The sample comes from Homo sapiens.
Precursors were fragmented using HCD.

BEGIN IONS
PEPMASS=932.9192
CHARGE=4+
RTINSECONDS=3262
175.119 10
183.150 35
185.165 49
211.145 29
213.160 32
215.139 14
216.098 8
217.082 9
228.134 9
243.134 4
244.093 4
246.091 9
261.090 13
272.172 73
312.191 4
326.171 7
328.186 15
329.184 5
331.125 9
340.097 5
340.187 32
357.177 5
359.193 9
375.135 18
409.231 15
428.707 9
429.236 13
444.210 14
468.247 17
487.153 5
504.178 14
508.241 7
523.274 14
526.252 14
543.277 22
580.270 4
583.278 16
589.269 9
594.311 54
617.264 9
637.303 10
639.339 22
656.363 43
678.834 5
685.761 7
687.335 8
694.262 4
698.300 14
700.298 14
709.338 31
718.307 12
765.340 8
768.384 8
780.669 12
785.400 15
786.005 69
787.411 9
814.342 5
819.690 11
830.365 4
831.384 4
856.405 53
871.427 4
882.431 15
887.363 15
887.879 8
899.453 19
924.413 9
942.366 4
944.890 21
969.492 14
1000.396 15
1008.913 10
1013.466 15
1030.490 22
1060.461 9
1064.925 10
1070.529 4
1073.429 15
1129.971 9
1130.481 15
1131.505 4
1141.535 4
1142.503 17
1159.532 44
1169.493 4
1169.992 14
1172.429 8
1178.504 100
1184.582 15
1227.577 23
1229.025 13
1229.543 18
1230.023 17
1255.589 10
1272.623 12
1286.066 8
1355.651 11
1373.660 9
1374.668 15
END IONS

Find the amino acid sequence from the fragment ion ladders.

Precursor m/z 932.9192 at 4+ works out to 3727.648 Da neutral mass.

We read the y series from the C-terminus, starting from water plus a proton (19.018):
y1 175.119: +156.101 = R
y2 272.172: +97.053 = P
y3 409.231: +137.059 = H
y4 523.274: +114.043 = N
y5 594.311: +71.037 = A
y6 709.338: +115.027 = D
y7 856.405: +147.067 = F
y8 969.492: +113.087 = L/I
y9 1070.529: +101.037 = T
y10 1184.582: +114.053 = N
Remaining mass between the last y ion and MH+: 2544.07 = an unresolved gap

b ions, from the N-terminus, starting at a proton (1.007):
b2 213.160: +212.153 = a gap, perhaps L/I + V
b3 328.186: +115.026 = D
b4 429.236: +101.050 = T
b5 543.277: +114.041 = N
b6 656.363: +113.086 = L/I
b7 785.400: +129.037 = E
b8 899.453: +114.053 = N
b9 1030.490: +131.037 = M
b10 1159.532: +129.042 = E
b11 1272.623: +113.091 = L/I
b12 1373.660: +101.037 = T

Across the two ladders, b 1373.660 to the complement of y 1184.582: 1171.42 = an unresolved gap

Putting the steps together: [212.153]DTNLENMELT[1171.42]NTLFDANHPR. This is not a full sequence. L = Leu or Ile.

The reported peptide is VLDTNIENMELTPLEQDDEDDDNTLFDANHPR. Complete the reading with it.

212.153 Da is VL, whose residues add up to 212.152.
1171.42 Da is PLEQDDEDDD, whose residues add up to 1171.415.
Peptide mass: 3727.643 Da (calculated).

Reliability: almost certain, 99%
Peak identities: 175.119 [y1], 272.172 [y2], 409.231 [y3], 523.274 [y4], 594.311 [y5], 709.338 [y6], 856.405 [y7], 428.707 [y7^2+], 969.492 [y8], 1070.529 [y9], 1184.582 [y10], 765.340 [y13^2+], 887.363 [y15^2+], 944.890 [y16^2+], 1008.913 [y17^2+], 1073.429 [y18^2+], 1129.971 [y19^2+], 1178.504 [y20^2+], 786.005 [y20^3+], 1229.025 [y21^2+], 819.690 [y21^3+], 213.160 [b2], 328.186 [b3], 429.236 [b4], 543.277 [b5], 656.363 [b6], 785.400 [b7], 899.453 [b8], 1030.490 [b9], 1159.532 [b10], 1272.623 [b11], 1373.660 [b12], 1000.396 [y17-NH3^2+], 1064.925 [y18-NH3^2+], 1169.493 [y20-H2O^2+], 1169.992 [y20-NH3^2+], 526.252 [b5-NH3], 639.339 [b6-NH3], 768.384 [b7-NH3], 882.431 [b8-NH3], 1013.466 [b9-NH3], 1142.503 [b10-NH3], 1255.589 [b11-NH3], 1355.651 [b12-H2O], 185.165 [a2], 183.150 [internal PL-CO], 211.145 [internal PL], 215.139 [internal LT], 216.098 [internal TN], 217.082 [internal DT], 228.134 [internal NI], 243.134 [internal IE], 244.093 [internal EN], 246.091 [internal NM], 261.090 [internal ME], 312.191 [internal LTP], 329.184 [internal TNI], 331.125 [internal DTN], 340.187 [internal PLE], 357.177 [internal NIE], 375.135 [internal ENM], 444.210 [internal LDTN], 468.247 [internal PLEQ], 504.178 [internal ENME], 698.300 [internal PLEQDD], 1130.481 [y19^2+ 13C], 1374.668 [b12 13C]